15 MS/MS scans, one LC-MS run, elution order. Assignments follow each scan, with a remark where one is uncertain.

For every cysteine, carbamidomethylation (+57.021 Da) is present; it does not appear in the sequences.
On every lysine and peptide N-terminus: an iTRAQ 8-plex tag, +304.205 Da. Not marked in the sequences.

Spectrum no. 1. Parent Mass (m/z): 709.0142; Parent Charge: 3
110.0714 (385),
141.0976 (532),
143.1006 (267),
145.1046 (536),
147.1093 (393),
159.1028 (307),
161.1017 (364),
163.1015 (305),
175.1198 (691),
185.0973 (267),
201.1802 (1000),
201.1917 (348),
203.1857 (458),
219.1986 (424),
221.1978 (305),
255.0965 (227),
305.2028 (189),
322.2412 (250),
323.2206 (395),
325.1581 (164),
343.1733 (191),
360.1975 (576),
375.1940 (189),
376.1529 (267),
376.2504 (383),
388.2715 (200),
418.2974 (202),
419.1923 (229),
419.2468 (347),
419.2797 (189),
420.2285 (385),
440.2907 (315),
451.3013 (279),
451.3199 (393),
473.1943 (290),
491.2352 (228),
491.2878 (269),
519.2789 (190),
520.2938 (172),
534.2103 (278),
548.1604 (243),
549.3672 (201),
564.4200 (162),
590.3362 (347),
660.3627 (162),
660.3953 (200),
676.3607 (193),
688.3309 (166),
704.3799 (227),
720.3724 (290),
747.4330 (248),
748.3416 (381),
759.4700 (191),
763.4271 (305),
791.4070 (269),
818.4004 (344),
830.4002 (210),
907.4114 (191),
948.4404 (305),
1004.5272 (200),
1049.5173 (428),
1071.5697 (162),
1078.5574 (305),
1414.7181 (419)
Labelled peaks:
| m/z | ion |
|---|---|
| 175.12 | y1 |
| 419.19 | y3 |
| 534.21 | y4 |
| 748.34 | y6 |
| 948.44 | y8 |
| 1049.52 | y9 |
| 420.23 | b1 |
| 590.34 | b3 |
| 704.38 | b4 |
Call: DAVNNQQTSLTIDEDR isolated at M+2
Conf.: 70%
Runners-up: DAVNN[Deamidated]QQTSLTIDEDR isolated at M+1, 10%
Neutral mass: 2124.021 Da (M+2 peak)

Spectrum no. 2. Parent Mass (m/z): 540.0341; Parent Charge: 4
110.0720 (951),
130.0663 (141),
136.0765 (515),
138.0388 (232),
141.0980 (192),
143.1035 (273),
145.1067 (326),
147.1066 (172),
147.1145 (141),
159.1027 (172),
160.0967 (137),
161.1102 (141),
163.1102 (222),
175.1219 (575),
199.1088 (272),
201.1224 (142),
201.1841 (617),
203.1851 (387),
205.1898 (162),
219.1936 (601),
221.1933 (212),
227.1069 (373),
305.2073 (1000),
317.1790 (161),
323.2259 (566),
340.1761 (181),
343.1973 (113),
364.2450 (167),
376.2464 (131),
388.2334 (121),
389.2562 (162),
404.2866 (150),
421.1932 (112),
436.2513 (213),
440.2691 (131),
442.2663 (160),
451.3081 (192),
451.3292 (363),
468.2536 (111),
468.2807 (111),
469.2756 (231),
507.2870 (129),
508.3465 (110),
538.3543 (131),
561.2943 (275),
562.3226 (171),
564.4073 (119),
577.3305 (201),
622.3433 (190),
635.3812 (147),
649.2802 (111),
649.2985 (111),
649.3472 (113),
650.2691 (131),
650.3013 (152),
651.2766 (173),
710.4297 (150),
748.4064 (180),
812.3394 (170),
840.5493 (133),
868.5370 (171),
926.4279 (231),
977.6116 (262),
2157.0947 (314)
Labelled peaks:
| m/z | ion |
|---|---|
| 175.12 | y1 |
| 421.19 | y3 |
| 649.28 | y5 |
| 812.34 | y6 |
| 436.25 | b1 |
| 868.54 | b2 |
| 840.55 | a2 |
| 977.61 | a3 |
| 110.07 | H immonium |
| 136.08 | Y immonium |
Call: MKHPELYPMMDR isolated at M+1
Conf.: 60%
Neutral mass: 2156.107 Da (M+1 peak)

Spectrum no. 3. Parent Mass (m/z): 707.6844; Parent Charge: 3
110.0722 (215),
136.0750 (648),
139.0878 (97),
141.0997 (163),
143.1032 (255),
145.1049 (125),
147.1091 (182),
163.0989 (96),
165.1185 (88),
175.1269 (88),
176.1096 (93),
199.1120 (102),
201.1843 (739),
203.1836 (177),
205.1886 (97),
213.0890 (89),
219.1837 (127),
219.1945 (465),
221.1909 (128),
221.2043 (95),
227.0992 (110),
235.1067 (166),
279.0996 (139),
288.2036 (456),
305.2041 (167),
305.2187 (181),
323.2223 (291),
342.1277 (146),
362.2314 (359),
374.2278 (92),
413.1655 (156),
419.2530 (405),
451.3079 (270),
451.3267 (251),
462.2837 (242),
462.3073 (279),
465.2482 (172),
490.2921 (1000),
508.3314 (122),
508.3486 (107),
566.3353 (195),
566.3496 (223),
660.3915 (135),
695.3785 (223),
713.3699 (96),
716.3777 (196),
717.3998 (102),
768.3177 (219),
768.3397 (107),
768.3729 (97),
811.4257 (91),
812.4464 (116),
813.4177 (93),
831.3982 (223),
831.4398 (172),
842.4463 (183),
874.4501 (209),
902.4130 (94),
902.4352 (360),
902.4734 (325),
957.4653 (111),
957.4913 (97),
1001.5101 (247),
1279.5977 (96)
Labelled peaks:
| m/z | ion |
|---|---|
| 451.31 | y1 |
| 566.35 | y2 |
| 695.38 | y3 |
| 842.45 | y4 |
| 957.49 | y5 |
| 362.23 | b1 |
| 490.29 | b2 |
| 716.38 | b4 |
| 831.40 | b5 |
| 902.44 | b6 |
| 1001.51 | b7 |
| 1279.60 | b9 |
| 813.42 | b5-H2O |
| 874.45 | a6 |
| 342.13 | internal PEN[Deamidated] |
| 413.17 | internal PEN[Deamidated]A |
| 136.08 | Y immonium |
Call: GQPEN[Deamidated]AVYDFEDK
Conf.: 99%
Neutral mass: 2120.031 Da

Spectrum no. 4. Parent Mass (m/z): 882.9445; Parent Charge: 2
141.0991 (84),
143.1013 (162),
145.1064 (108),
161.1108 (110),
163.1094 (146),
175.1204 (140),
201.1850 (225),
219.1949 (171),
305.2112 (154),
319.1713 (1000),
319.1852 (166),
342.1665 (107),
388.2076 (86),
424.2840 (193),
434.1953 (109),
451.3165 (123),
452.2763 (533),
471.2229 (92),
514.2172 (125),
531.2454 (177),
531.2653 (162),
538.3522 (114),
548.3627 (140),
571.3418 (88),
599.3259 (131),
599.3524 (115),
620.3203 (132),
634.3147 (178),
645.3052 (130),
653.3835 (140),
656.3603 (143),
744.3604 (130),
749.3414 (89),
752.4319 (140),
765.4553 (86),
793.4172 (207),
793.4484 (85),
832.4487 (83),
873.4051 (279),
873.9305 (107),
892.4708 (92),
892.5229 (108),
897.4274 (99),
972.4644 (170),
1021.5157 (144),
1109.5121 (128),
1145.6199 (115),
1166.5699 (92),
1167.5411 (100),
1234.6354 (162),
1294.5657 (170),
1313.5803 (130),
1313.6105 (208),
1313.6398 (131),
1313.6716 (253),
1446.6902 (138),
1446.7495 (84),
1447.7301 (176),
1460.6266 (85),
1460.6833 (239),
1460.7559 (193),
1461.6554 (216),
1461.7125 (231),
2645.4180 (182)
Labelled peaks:
| m/z | ion |
|---|---|
| 175.12 | y1 |
| 319.17 | y3 |
| 434.20 | y4 |
| 531.25 | y5 |
| 645.31 | y6 |
| 744.36 | y7 |
| 873.41 | y8 |
| 972.46 | y9 |
| 1109.51 | y10 |
| 1166.57 | y11 |
| 1313.61 | y12 |
| 452.28 | b1 |
| 599.35 | b2 |
| 656.36 | b3 |
| 793.42 | b4 |
| 1021.52 | b6 |
| 1234.64 | b8 |
| 1446.75 | b10 |
| 514.22 | y5-NH3 |
| 1313.67 | b9-H2O |
| 424.28 | a1 |
| 571.34 | a2 |
| 873.93 | p-H2O^2 |
| 305.21 | whole tag |
Call: FFGHVEVNPN[Deamidated]GSR
Conf.: 99%
Neutral mass: 1763.874 Da

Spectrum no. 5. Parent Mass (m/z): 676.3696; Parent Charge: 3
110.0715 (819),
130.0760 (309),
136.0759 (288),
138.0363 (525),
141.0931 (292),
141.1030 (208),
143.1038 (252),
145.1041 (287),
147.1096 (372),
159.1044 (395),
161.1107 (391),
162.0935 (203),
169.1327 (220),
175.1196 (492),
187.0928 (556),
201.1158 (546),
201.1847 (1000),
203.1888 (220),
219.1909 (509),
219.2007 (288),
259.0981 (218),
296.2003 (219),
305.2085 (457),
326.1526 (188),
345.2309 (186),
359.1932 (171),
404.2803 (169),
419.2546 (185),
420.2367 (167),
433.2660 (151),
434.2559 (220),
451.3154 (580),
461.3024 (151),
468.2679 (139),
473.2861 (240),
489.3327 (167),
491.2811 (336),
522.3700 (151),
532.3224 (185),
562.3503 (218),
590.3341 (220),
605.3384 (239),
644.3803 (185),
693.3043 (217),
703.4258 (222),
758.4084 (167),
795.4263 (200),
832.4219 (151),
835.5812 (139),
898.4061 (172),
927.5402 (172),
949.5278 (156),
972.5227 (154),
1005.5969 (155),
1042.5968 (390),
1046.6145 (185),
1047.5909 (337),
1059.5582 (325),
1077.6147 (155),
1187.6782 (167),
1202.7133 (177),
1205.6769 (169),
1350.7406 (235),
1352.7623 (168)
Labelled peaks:
| m/z | ion |
|---|---|
| 175.12 | y1 |
| 345.23 | y3 |
| 644.38 | y6 |
| 758.41 | y7 |
| 1059.56 | y10 |
| 434.26 | b1 |
| 491.28 | b2 |
| 590.33 | b3 |
| 703.43 | b4 |
| 562.35 | a3 |
| 110.07 | H immonium |
Call: EGVIQHSTINN[Deamidated]LAIGR
Conf.: 75%
Runners-up: EGVIQHSTIN[Deamidated]NLAIGR, 10%
Neutral mass: 2026.087 Da

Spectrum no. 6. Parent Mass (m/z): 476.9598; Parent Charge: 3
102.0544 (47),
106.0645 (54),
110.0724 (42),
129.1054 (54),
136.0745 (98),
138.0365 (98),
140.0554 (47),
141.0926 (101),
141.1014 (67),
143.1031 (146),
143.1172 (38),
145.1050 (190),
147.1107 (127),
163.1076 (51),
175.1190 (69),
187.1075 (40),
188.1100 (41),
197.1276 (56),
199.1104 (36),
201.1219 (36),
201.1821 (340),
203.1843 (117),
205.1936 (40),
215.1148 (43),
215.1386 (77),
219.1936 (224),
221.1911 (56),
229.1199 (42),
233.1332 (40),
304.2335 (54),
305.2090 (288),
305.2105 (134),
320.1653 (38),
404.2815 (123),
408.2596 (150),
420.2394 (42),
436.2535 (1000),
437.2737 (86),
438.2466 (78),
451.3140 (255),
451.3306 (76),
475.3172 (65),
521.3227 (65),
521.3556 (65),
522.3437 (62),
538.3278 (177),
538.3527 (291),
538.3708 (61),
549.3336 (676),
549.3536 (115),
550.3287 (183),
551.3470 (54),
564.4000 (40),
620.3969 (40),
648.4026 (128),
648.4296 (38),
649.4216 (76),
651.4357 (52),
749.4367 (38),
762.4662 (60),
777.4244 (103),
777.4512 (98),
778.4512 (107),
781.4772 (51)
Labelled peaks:
| m/z | ion |
|---|---|
| 451.31 | y1 |
| 538.35 | y2 |
| 651.44 | y3 |
| 436.25 | b1 |
| 549.33 | b2 |
| 648.40 | b3 |
| 777.45 | b4 |
| 521.32 | y2-NH3 |
| 762.47 | y4-H2O |
| 408.26 | a1 |
| 102.05 | E immonium |
| 305.21 | whole tag |
| 778.45 | b4 13C |
Call: MLVELSK isolated at M+1
Conf.: 99%
Neutral mass: 1427.858 Da (M+1 peak)

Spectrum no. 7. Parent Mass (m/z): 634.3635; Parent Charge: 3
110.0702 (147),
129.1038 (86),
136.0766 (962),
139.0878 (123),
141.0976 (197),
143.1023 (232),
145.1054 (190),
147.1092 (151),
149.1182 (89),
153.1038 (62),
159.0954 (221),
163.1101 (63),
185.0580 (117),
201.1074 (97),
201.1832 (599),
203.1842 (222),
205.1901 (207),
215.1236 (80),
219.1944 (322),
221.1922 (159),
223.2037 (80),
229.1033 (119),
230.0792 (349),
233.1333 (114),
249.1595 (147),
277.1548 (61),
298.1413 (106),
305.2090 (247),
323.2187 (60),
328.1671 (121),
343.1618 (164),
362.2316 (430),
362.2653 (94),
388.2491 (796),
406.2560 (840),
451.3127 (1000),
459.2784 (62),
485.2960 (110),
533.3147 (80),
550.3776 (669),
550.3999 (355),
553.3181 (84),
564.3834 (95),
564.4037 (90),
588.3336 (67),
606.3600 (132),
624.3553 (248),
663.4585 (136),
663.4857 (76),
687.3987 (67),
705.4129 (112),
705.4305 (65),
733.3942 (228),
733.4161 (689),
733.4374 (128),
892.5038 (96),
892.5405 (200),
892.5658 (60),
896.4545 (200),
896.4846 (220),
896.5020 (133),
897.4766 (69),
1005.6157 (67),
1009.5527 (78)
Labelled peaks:
| m/z | ion |
|---|---|
| 451.31 | y1 |
| 550.38 | y2 |
| 663.46 | y3 |
| 892.54 | y5 |
| 1005.62 | y6 |
| 406.26 | b1 |
| 733.42 | b4 |
| 896.48 | b5 |
| 1009.55 | b6 |
| 485.30 | b2-H2O |
| 606.36 | a3 |
| 328.17 | internal PMV |
| 136.08 | Y immonium |
| 305.21 | whole tag |
Call: TPMVYLN[Deamidated]NIVK
Conf.: 50%
Runners-up: TPMVYLNN[Deamidated]IVK, 45%
Neutral mass: 1900.069 Da

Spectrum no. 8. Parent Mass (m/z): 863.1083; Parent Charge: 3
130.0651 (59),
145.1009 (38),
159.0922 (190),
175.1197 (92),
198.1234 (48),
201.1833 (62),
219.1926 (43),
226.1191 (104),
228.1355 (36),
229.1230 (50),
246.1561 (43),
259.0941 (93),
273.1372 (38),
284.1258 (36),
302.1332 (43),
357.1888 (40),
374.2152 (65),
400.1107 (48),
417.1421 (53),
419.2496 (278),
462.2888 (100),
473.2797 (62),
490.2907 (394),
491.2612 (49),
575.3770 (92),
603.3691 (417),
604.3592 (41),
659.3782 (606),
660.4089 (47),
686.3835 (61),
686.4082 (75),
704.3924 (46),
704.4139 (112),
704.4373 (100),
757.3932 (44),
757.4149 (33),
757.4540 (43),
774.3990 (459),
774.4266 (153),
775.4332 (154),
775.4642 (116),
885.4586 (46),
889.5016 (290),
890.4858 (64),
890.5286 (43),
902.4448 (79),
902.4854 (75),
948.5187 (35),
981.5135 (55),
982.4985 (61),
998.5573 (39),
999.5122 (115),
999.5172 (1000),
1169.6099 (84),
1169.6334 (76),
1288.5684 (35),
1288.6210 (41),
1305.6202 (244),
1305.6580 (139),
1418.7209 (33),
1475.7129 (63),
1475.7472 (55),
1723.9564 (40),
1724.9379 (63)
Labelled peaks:
| m/z | ion |
|---|---|
| 175.12 | y1 |
| 246.16 | y2 |
| 374.22 | y3 |
| 473.28 | y4 |
| 659.38 | y6 |
| 774.40 | y7 |
| 902.49 | y8 |
| 999.52 | y9 |
| 1169.63 | y11 |
| 419.25 | b1 |
| 490.29 | b2 |
| 603.37 | b3 |
| 704.41 | b4 |
| 775.46 | b5 |
| 889.50 | b6 |
| 1305.62 | b9 |
| 1418.72 | b10 |
| 1475.75 | b11 |
| 357.19 | y3-NH3 |
| 757.39 | y7-NH3 |
| 885.46 | y8-NH3 |
| 981.51 | y9-H2O |
| 982.50 | y9-NH3 |
| 491.26 | y9-H2O^2 |
| 686.41 | b4-H2O |
| 757.45 | b5-H2O |
| 1288.62 | b9-NH3 |
| 462.29 | a2 |
| 575.38 | a3 |
| 198.12 | internal PQ-CO |
| 226.12 | internal PQ |
| 228.14 | internal VQ |
| 302.13 | internal N[Deamidated]SV |
| 417.14 | internal WDD |
| 159.09 | W immonium |
Call: NAITANWDDIGIPQN[Deamidated]SVVQAR
Conf.: 98%
Neutral mass: 2586.303 Da

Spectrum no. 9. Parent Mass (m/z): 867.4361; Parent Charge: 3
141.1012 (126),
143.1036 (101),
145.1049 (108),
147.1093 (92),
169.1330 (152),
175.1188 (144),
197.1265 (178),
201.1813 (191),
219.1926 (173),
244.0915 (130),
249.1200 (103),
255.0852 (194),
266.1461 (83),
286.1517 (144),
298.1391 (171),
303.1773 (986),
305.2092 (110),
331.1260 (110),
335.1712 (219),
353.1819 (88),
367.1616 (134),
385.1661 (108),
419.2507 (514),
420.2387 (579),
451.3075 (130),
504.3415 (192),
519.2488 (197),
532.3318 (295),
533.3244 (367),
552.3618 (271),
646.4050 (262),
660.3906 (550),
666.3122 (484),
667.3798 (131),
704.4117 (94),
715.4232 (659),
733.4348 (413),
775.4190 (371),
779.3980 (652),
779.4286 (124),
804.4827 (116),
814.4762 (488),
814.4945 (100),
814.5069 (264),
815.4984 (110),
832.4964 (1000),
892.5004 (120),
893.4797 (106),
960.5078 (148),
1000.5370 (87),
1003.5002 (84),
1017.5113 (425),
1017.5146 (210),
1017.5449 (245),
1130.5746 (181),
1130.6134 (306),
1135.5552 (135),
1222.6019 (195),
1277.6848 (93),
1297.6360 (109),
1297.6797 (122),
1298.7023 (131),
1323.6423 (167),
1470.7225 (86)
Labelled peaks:
| m/z | ion |
|---|---|
| 175.12 | y1 |
| 303.18 | y2 |
| 519.25 | y4 |
| 666.31 | y5 |
| 779.40 | y6 |
| 892.50 | y7 |
| 1135.56 | y9 |
| 1222.60 | y10 |
| 1323.64 | y11 |
| 1470.72 | y12 |
| 419.25 | b1 |
| 532.33 | b2 |
| 660.39 | b3 |
| 775.42 | b4 |
| 960.51 | b6 |
| 1017.51 | b7 |
| 1130.61 | b8 |
| 1277.68 | b9 |
| 286.15 | y2-NH3 |
| 1003.50 | y8-NH3 |
| 504.34 | a2 |
| 305.21 | whole tag |
Call: NLQN[Deamidated]GQGLFTSDQILFTDQR
Conf.: 98%
Neutral mass: 2599.286 Da

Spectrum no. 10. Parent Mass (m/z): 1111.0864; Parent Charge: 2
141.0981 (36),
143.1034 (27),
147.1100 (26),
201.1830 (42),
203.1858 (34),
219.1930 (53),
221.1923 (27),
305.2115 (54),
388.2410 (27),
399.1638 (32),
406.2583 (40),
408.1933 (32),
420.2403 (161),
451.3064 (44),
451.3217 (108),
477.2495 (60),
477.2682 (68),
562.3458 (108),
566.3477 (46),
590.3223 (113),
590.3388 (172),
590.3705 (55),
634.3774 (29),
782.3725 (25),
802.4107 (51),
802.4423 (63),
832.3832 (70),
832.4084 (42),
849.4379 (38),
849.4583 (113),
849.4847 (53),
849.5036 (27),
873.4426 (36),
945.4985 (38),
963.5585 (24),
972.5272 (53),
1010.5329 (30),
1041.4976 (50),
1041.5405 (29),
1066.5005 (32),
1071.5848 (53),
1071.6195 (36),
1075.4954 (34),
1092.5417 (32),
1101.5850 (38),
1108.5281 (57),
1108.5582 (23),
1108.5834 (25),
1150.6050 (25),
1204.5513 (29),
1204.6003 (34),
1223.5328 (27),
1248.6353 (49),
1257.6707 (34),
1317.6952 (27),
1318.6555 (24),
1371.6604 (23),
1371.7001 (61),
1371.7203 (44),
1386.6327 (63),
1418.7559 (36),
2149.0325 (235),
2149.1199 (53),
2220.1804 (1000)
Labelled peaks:
| m/z | ion |
|---|---|
| 451.32 | y1 |
| 566.35 | y2 |
| 849.48 | y4 |
| 1418.76 | y9 |
| 420.24 | b1 |
| 477.27 | b2 |
| 590.34 | b3 |
| 802.41 | b5 |
| 972.53 | b7 |
| 1071.58 | b8 |
| 1257.67 | b9 |
| 1371.72 | b10 |
| 945.50 | y5-H2O |
| 562.35 | a3 |
| 1101.59 | p-H2O^2 |
| 2220.18 | p |
| 399.16 | internal PWD |
| 305.21 | whole tag |
Call: DGLPDAVVWNPWDK isolated at M+1
Conf.: 99%
Neutral mass: 2220.158 Da (M+1 peak)

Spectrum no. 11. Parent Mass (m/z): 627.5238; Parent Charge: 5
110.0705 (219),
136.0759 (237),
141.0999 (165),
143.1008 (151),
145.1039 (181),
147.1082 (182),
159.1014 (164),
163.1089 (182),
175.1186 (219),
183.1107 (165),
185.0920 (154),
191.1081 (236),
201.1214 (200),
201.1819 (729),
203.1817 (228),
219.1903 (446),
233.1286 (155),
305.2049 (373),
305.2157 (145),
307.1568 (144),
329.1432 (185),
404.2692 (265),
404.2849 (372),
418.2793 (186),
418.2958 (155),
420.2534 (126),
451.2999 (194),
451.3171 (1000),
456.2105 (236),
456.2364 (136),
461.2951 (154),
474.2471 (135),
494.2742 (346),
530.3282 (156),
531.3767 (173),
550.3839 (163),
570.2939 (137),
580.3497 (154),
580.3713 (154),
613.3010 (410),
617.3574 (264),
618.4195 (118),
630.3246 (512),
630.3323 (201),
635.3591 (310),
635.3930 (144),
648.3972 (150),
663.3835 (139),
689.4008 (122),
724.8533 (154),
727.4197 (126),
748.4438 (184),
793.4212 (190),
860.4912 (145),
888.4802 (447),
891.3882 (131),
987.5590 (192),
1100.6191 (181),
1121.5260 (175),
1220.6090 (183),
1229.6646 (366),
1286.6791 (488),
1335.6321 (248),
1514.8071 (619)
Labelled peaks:
| m/z | ion |
|---|---|
| 175.12 | y1 |
| 630.33 | y5 |
| 1121.53 | y10 |
| 1220.61 | y11 |
| 1335.63 | y12 |
| 724.85 | y13^2 |
| 663.38 | b3 |
| 888.48 | b5 |
| 987.56 | b6 |
| 494.27 | b6^2 |
| 1100.62 | b7 |
| 1229.66 | b8 |
| 1286.68 | b9 |
| 1514.81 | b11 |
| 793.42 | b12^2 |
| 613.30 | y5-NH3 |
| 307.16 | y5-NH3^2 |
| 891.39 | y7-NH3 |
| 530.33 | b2-H2O |
| 860.49 | a5 |
| 329.14 | internal DVGG |
| 136.08 | Y immonium |
Call: SRDPQVLEGLDAVLDVGGVYDPSRDR isolated at M+1
Conf.: 99%
Neutral mass: 3132.583 Da (M+1 peak)

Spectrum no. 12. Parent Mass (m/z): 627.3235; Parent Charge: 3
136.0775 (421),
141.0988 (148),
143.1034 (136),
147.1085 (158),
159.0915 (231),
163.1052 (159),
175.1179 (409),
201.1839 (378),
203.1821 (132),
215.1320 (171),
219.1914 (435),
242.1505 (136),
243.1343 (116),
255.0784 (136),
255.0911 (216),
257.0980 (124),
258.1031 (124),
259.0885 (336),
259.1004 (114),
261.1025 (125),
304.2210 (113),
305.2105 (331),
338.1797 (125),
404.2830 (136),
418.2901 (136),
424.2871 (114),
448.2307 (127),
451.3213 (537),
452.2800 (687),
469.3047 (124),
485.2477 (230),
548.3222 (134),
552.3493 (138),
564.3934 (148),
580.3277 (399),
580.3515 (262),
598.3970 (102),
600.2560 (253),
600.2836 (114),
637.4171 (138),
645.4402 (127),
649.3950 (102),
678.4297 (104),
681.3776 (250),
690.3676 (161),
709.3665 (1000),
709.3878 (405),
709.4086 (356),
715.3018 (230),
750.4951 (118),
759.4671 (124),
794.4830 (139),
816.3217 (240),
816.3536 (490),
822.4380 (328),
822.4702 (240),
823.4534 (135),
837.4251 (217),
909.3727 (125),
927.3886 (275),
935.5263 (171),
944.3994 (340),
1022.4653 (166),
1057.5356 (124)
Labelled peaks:
| m/z | ion |
|---|---|
| 175.12 | y1 |
| 338.18 | y2 |
| 485.25 | y3 |
| 600.28 | y4 |
| 715.30 | y5 |
| 816.35 | y6 |
| 944.40 | y7 |
| 452.28 | b1 |
| 709.39 | b3 |
| 822.47 | b4 |
| 927.39 | y7-NH3 |
| 424.29 | a1 |
| 552.35 | a2 |
| 681.38 | a3 |
| 136.08 | Y immonium |
| 305.21 | whole tag |
Call: FQELLQTDDFYR isolated at M+1
Conf.: 90%
Neutral mass: 1878.949 Da (M+1 peak)

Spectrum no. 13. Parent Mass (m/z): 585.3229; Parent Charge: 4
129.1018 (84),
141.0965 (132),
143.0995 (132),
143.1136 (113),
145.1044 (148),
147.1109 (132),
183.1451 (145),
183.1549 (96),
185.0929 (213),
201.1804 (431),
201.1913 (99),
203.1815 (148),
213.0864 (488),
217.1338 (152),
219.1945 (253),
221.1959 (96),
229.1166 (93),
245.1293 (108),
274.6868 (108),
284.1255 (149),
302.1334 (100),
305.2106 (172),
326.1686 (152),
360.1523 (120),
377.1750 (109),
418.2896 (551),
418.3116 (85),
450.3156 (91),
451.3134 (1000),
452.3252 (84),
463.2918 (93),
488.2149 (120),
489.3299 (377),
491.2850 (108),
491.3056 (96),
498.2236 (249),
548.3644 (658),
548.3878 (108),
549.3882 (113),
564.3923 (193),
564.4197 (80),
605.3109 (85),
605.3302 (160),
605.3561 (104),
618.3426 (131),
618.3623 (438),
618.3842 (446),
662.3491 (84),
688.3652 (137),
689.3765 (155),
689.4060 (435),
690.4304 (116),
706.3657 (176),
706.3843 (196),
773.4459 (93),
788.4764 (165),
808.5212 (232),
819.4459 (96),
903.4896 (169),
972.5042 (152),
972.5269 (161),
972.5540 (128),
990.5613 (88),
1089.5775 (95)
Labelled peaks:
| m/z | ion |
|---|---|
| 451.31 | y1 |
| 564.39 | y2 |
| 808.52 | y4 |
| 491.29 | b1 |
| 605.33 | b2 |
| 706.38 | b3 |
| 819.45 | b4 |
| 688.37 | b3-H2O |
| 463.29 | a1 |
| 305.21 | whole tag |
Call: WNTIVDPLN[Deamidated]GDPFIK
Conf.: 60%
Runners-up: WNTIVDPLNGDPFIK isolated at M+1, 15%
Neutral mass: 2337.262 Da

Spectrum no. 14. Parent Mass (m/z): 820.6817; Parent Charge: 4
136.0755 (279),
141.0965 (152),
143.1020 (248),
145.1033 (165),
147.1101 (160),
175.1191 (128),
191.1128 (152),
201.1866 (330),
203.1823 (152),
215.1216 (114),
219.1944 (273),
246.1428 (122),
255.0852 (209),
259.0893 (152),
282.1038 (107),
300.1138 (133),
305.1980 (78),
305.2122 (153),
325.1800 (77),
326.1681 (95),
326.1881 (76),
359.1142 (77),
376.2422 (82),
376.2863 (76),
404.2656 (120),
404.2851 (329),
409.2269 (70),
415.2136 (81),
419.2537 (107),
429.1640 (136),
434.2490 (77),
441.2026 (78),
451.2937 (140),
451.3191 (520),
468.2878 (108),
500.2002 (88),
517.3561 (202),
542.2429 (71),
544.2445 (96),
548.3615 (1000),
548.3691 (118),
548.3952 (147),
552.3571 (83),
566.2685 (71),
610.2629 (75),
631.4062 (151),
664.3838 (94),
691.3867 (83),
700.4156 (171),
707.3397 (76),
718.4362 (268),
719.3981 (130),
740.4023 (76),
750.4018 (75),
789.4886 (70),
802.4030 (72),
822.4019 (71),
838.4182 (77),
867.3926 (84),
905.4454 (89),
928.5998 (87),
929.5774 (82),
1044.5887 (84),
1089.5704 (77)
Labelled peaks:
| m/z | ion |
|---|---|
| 451.32 | y1 |
| 548.37 | y2 |
| 404.29 | b1 |
| 517.36 | b2 |
| 631.41 | b3 |
| 718.44 | b4 |
| 664.38 | y10-NH3^2 |
| 700.42 | b4-H2O |
| 376.29 | a1 |
| 326.17 | internal PID |
| 542.24 | internal PDSEI |
| 305.21 | whole tag |
Call: VINSPIDNGADGIAFFIAAPDSEIPK
Conf.: 60%
Neutral mass: 3278.698 Da

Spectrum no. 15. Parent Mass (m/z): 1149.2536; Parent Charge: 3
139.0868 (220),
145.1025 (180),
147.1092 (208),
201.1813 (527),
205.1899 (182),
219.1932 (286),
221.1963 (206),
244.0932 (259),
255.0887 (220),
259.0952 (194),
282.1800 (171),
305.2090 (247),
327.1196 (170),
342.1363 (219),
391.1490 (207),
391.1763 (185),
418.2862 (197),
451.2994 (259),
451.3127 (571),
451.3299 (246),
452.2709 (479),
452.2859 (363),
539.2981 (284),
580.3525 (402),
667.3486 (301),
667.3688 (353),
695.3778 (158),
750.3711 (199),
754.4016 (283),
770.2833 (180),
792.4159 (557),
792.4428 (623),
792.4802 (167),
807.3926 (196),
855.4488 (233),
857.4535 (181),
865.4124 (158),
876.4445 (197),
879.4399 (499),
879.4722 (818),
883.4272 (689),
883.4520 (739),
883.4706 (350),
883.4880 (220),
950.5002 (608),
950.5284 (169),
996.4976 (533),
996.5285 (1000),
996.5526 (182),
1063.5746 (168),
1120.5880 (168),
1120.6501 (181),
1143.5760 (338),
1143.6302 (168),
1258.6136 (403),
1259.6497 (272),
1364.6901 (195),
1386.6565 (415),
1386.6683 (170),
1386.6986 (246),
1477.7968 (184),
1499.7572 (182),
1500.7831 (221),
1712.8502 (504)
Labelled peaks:
| m/z | ion |
|---|---|
| 451.31 | y1 |
| 580.35 | y2 |
| 695.38 | y3 |
| 792.44 | y4 |
| 879.47 | y5 |
| 950.50 | y6 |
| 1063.57 | y7 |
| 1364.69 | y10 |
| 1477.80 | y11 |
| 452.29 | b1 |
| 667.37 | b3 |
| 754.40 | b4 |
| 883.45 | b5 |
| 996.53 | b6 |
| 1143.58 | b7 |
| 1258.61 | b8 |
| 1386.70 | b9 |
| 1499.76 | b10 |
| 1712.85 | b12 |
| 855.45 | a5 |
| 244.09 | internal DQ |
| 305.21 | whole tag |
Call: FSQSEIFDQLNVGVVLDEGLASPDEK isolated at M+1
Conf.: 80%
Runners-up: FSQSEIFDQLN[Deamidated]VGVVLDEGLASPDEK, 20%
Neutral mass: 3444.739 Da (M+1 peak)

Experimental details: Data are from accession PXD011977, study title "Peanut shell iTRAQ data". Sample: Arachis hypogaea. Sample conditions: run type: fraction series; material: shell; extract: high-pH reversed-phase peptide fraction; itraq channels: mixed treatment conditions. Enzyme: trypsin. MS/MS acquired on TripleTOF 5600.